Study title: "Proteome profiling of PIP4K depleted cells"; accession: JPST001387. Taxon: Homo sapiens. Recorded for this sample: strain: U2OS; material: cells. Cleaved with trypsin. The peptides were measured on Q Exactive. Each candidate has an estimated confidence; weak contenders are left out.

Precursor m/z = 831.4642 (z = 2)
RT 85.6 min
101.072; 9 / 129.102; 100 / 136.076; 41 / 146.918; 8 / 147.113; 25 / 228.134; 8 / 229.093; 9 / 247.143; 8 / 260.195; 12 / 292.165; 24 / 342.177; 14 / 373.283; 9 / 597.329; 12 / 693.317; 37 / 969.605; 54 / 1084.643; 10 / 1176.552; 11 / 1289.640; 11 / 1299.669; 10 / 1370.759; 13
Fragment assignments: 147.113: y1, 260.195: y2, 373.283: y3, 969.605: y9, 1084.643: y10, 1370.759: y13, 292.165: b2, 693.317: b6, 1176.552: b11, 1289.640: b12, 129.102: y1-H2O, 342.177: internal PFP, 101.072: imm(Q), 136.076: imm(Y)
Plausible peptides:
* YKASQDPFPAAIILK [99%]
Mods: none
Chemical formula: C79H124N18O21
Precursor mass error: -3.0 ppm
Intensity explained: 87%
Backbone bonds with an ion: 7 of 14
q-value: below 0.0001
Taxon: Homo sapiens
Neutral mass: 1660.914 Da